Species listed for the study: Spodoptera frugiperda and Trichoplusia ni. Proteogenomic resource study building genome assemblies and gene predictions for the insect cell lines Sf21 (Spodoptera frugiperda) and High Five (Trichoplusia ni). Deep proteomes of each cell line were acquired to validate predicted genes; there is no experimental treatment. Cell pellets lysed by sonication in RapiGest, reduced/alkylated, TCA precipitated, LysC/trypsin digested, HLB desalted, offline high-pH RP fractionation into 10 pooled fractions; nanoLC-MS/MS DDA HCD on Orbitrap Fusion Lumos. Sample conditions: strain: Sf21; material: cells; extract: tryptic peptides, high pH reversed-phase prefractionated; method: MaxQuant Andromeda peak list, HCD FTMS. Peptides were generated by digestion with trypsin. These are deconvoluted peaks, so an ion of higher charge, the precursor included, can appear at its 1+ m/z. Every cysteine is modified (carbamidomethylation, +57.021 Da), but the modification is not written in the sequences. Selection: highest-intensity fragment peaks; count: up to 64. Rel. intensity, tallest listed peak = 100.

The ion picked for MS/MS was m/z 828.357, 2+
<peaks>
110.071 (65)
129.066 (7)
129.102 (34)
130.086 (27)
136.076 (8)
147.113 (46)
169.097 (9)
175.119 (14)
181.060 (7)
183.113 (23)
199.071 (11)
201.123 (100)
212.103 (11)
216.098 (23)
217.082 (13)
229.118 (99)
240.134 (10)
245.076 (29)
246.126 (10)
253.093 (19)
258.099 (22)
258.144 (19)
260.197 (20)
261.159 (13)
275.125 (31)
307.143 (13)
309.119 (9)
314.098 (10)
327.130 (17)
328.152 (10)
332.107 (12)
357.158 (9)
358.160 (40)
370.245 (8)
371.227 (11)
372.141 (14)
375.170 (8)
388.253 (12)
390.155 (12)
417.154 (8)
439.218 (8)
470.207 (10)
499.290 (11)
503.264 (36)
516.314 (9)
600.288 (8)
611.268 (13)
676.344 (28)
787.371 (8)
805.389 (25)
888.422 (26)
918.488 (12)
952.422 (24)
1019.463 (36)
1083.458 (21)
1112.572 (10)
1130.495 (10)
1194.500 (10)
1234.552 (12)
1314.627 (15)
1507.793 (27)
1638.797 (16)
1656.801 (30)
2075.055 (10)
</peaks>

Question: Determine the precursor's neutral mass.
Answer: It is 1654.699 Da, since (m/z − 1.00728) × 2 gives that value.

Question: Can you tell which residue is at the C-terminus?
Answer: Lysine, written K.

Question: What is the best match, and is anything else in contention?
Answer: LDESQMM(ox)ECQQLK
Assignment confidence: high

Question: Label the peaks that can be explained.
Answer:
- 201.123: a2
- 229.118: b2
- 147.113: y1
- 358.160: b3
- 1019.463: y8-CH4SO
- 129.102: y1-H2O
- 676.344: y5
- 130.086: y1-NH3
- 888.422: y7-CH4SO
- 805.389: y6
- 952.422: y7
- 1083.458: y8
- 260.197: y2
- 388.253: y3
- 332.107: int. DES
- 1234.552: y10-CH4SO
- 371.227: y3-NH3
- 499.290: y4-NH3
- 1194.500: y9-NH3
- 314.098: int. DES-H2O
- 516.314: y4
- 370.245: y3-H2O
- 417.154: int. CQQ
- 787.371: y6-H2O